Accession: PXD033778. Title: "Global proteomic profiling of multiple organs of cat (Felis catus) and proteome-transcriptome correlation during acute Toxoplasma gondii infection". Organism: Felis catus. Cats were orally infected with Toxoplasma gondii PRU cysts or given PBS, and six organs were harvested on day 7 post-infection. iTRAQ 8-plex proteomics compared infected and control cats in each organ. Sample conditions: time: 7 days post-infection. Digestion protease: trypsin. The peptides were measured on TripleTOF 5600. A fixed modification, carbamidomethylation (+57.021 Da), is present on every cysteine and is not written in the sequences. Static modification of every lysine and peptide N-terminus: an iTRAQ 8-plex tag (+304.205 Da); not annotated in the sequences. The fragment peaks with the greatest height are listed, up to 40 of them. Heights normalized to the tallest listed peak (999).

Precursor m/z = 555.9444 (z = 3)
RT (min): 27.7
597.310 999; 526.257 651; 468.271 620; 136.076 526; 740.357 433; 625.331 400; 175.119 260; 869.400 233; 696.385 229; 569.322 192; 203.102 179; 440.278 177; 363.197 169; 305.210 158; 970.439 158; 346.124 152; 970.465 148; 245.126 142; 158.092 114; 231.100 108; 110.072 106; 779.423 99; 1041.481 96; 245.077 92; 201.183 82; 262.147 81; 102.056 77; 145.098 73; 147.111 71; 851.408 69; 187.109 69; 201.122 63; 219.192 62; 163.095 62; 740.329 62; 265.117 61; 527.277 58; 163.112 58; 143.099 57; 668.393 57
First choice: YEVTEDVYTSR [0.99]
Mods: only the fixed ones
Formula: C66[13C]7H112N17[15N]O26
Cleavages seen: 10 of 10
Source protein: Adaptor protein, phosphotyrosine interacting with PH domain and leucine zipper 1 (APPL1, A0ABI7ZPM7)
Organism: Felis catus
Order taken from the database: none
Ions assigned:
175.119 y1 +R
262.147 y2 +S
363.197 y3 +T
526.257 y4 +Y
625.331 y5 +V
740.357 y6 +D
869.400 y7 +E
970.439 y8 +T
468.271 b1 +Y
597.310 b2 +E
696.385 b3 +V
1041.481 b6 +TED
158.092 y1-NH3
245.126 y2-NH3
779.423 b4-H2O
440.278 a1
569.322 a2
668.393 a3
201.122 VT internal
245.077 ED internal
265.117 YT internal
346.124 TED internal
102.056 imm E
136.076 imm Y
305.210 whole tag